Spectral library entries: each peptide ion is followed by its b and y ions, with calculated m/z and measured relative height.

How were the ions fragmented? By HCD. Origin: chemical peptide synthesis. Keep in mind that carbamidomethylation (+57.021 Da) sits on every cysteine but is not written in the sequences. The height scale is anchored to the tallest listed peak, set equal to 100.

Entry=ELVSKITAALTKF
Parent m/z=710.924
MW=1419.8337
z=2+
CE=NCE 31
m/e,INTENSITY %,annotation
166.0863,4.65,y1
243.1339,100.00,b2
294.1812,79.05,y2
342.2024,23.25,b3
395.2289,37.21,y3
429.2344,11.63,b4
457.2713,4.65,b9^2+
496.8106,4.65,y9^2+
508.3130,13.95,y4
540.3266,13.95,y10^2+
557.3293,6.98,b5
564.3372,4.65,b11^2+
579.3501,13.95,y5
589.8608,30.22,y11^2+
628.3846,6.98,b12^2+
646.4028,11.63,y12^2+
650.3872,11.63,y6
670.4134,20.94,b6
751.4349,30.22,y7
771.4611,9.30,b7
842.4982,9.30,b8
864.5189,37.21,y8
913.5353,20.94,b9
992.6139,13.95,y9
1026.6194,20.94,b10
1079.6459,39.53,y10
1127.6670,20.94,b11
1178.7144,18.60,y11
END

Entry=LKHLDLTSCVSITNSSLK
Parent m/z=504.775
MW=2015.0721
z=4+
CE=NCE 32
m/e,INTENSITY %,annotation
147.1128,13.00,y1
242.1863,6.00,b2
260.1969,10.00,y2
304.1818,5.00,b5^2+
325.1794,4.00,y6^2+
347.2289,14.00,y3
360.7238,2.00,b6^2+
381.7214,2.00,y7^2+
411.2476,10.00,b7^2+
418.8885,8.00,b11^3+
434.2609,16.00,y4
454.7636,17.00,b8^2+
456.5832,2.00,b12^3+
490.2658,2.00,b13^3+
492.3293,5.00,b4
534.7789,32.01,b9^2+
548.3038,30.00,y5
584.3132,10.00,b10^2+
607.3562,8.00,b5
627.8292,7.00,b11^2+
649.3515,100.00,y6
684.3712,5.00,b12^2+
720.4403,7.00,b6
762.4356,37.99,y7
821.4880,7.00,b7
849.4677,48.00,y8
908.5200,6.00,b8
1068.5507,5.00,b9
END

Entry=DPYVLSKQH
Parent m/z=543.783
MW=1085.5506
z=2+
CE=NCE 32
m/e,INTENSITY %,annotation
156.0768,50.98,y1
213.0870,47.00,b2
284.1353,18.01,y2
306.6768,3.00,y5^2+
356.2110,4.00,y6^2+
376.1503,100.00,b3
412.2303,17.00,y3
437.7427,12.00,y7^2+
475.2187,30.00,b4
486.2691,58.98,y8^2+
499.2623,50.00,y4
588.3028,9.00,b5
612.3464,93.02,y5
675.3348,2.00,b6
711.4148,50.00,y6
803.4298,1.00,b7
874.4781,24.00,y7
931.4883,4.00,b8
END

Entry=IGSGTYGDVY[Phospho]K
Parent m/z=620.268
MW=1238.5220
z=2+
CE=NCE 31
m/e,INTENSITY %,annotation
147.1128,9.00,y1
171.1128,42.99,b2
258.1448,12.00,b3
315.1663,3.00,b4
390.1425,62.01,y2
412.6649,7.00,y6^2+
416.2140,2.00,b5
463.1888,4.00,y7^2+
489.2109,34.01,y3
491.6995,3.00,y8^2+
535.2155,5.00,y9^2+
563.7263,3.00,y10^2+
604.2378,17.00,y4
661.2593,100.00,y5
824.3226,81.01,y6
925.3703,27.00,y7
982.3918,34.01,y8
1069.4238,37.01,y9
1126.4452,87.99,y10
END

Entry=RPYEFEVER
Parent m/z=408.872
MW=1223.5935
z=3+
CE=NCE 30
m/e,INTENSITY %,annotation
175.1190,43.99,y1
202.1186,3.00,y3^2+
254.1611,36.01,b2
304.1616,31.01,y2
340.1741,3.00,y5^2+
403.2299,83.98,y3
417.2245,49.00,b3
532.2725,56.01,y4
546.2671,100.00,b4
679.3409,30.00,y5
693.3355,22.00,b5
808.3835,3.00,y6
822.3781,10.00,b6
END

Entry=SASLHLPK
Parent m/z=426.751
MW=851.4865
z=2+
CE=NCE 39
m/e,INTENSITY %,annotation
147.1128,34.01,y1
159.0764,62.99,b2
244.1656,100.00,y2
246.1084,16.00,b3
247.6579,15.00,y4^2+
304.2000,5.00,y5^2+
347.7159,10.00,y6^2+
357.2496,27.00,y3
383.2345,1.00,y7^2+
494.3085,20.00,y4
496.2514,15.00,b5
607.3926,5.00,y5
609.3355,4.00,b6
694.4246,12.00,y6
765.4617,2.00,y7
END

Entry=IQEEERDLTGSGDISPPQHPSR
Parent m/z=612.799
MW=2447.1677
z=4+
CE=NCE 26
m/e,INTENSITY %,annotation
175.1190,2.38,y1
242.1499,38.09,b2
248.6350,3.57,y4^2+
262.1510,1.19,y2
359.2037,17.86,y3
361.1906,3.57,y6^2+
371.1925,5.95,b3
409.7170,94.04,y7^2+
426.5460,2.38,y12^3+
450.7065,5.95,b7^2+
453.2330,32.15,y8^2+
479.2357,7.14,y14^3+
496.2627,8.33,y4
500.2351,1.19,b4
507.2485,7.14,b8^2+
509.7751,13.10,y9^2+
557.7724,8.33,b9^2+
567.2885,8.33,y10^2+
586.2831,3.57,b10^2+
595.7993,16.66,y11^2+
607.3064,13.10,y17^3+
624.3212,3.57,y5
629.7991,1.19,b11^2+
639.3153,8.33,y12^2+
650.3206,7.14,y18^3+
658.3099,2.38,b12^2+
667.8260,32.15,y13^2+
693.3348,10.71,y19^3+
697.3310,1.19,b19^3+
715.8234,20.24,b13^2+
718.3499,16.66,y14^2+
721.3740,26.20,y6
736.3489,100.00,y20^3+
772.3654,3.57,b14^2+
774.8919,2.38,y15^2+
779.0352,26.20,y21^3+
815.8814,2.38,b15^2+
818.4268,47.61,y7
900.4058,4.76,b7
905.4588,21.42,y8
1013.4898,7.14,b8
1018.5428,2.38,y9
1114.5375,5.95,b9
1171.5590,2.38,b10
1430.6394,3.57,b13
END

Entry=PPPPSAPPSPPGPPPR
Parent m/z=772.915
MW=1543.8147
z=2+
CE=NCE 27
m/e,INTENSITY %,annotation
195.1128,6.00,b2
499.7745,7.00,y10^2+
547.2875,4.00,b6
627.3355,5.00,y13^2+
675.8619,100.00,y14^2+
717.4042,1.00,y7
724.3882,54.98,y15^2+
901.4890,2.00,y9
998.5418,16.00,y10
1069.5789,1.00,y11
1156.6110,2.00,y12
1253.6637,7.00,y13
1350.7164,17.00,y14
END

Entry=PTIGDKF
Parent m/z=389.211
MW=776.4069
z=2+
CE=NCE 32
m/e,INTENSITY %,annotation
166.0863,50.98,y1
199.1077,70.02,b2
294.1812,68.99,y2
312.1918,4.00,b3
369.2133,7.00,b4
409.2082,16.00,y3
466.2296,64.99,y4
484.2402,16.00,b5
579.3137,36.01,y5
612.3351,5.00,b6
680.3614,100.00,y6
END

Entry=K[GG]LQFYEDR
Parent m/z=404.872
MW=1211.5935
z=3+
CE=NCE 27
m/e,INTENSITY %,annotation
175.1190,26.00,y1
178.6183,1.00,b2^2+
242.6475,4.00,b3^2+
290.1459,36.01,y2
291.6295,13.00,y4^2+
356.2292,39.99,b2
365.1638,5.00,y5^2+
419.1885,99.02,y3
484.2878,52.00,b3
582.2518,95.02,y4
631.3562,24.00,b4
729.3203,100.00,y5
794.4196,1.00,b5
857.3788,7.00,y6
970.4629,1.00,y7
END

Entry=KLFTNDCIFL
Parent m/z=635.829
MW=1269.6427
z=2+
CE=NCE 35
m/e,INTENSITY %,annotation
132.1019,28.00,y1
242.1863,8.00,b2
279.1703,100.00,y2
360.1898,12.00,b6^2+
389.2547,18.01,b3
490.3024,9.00,b4
604.3453,8.00,b5
719.3723,30.00,b6
879.4029,64.01,b7
992.4870,52.00,b8
1139.5554,6.00,b9
END

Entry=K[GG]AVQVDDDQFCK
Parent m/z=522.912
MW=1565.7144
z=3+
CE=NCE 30
m/e,INTENSITY %,annotation
147.1128,27.00,y1
207.1290,2.00,b3^2+
271.1583,14.00,b4^2+
307.1435,40.99,y2
314.1823,30.00,b2
320.6925,2.00,b5^2+
378.2060,1.00,b6^2+
413.2507,62.99,b3
454.2119,37.01,y3
464.1793,2.00,y7^2+
493.2329,2.00,b8^2+
513.7135,2.00,y8^2+
541.3093,100.00,b4
582.2704,21.00,y4
640.3777,26.00,b5
697.2974,28.00,y5
755.4046,6.00,b6
812.3243,52.00,y6
870.4316,4.00,b7
927.3513,66.99,y7
1026.4197,16.00,y8
END

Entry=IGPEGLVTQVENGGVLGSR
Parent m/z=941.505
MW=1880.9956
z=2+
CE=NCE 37
m/e,INTENSITY %,annotation
171.1128,5.00,b2
175.1190,11.00,y1
262.1510,3.00,y2
268.1656,4.00,b3
319.1725,14.00,y3
397.2082,26.00,b4
432.2565,11.00,y4
454.2296,22.00,b5
531.3250,2.00,y5
567.3137,8.00,b6
588.3464,5.00,y6
645.3679,14.00,y7
666.3821,2.00,b7
759.4108,29.00,y8
856.4523,1.00,y17^2+
888.4534,37.99,y9
987.5218,37.99,y10
1115.5803,29.00,y11
1216.6281,100.00,y12
1315.6964,56.01,y13
1428.7805,9.00,y14
1485.8020,21.00,y15
1614.8446,4.00,y16
END

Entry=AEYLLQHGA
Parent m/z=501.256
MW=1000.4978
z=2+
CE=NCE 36
m/e,INTENSITY %,annotation
147.0764,1.00,y2
201.0870,54.98,b2
284.1353,100.00,y3
364.1503,15.00,b3
412.1939,10.00,y4
477.2344,2.00,b4
525.2780,33.01,y5
638.3621,20.00,y6
801.4254,11.00,y7
912.4574,1.00,b8
930.4680,1.00,y8
END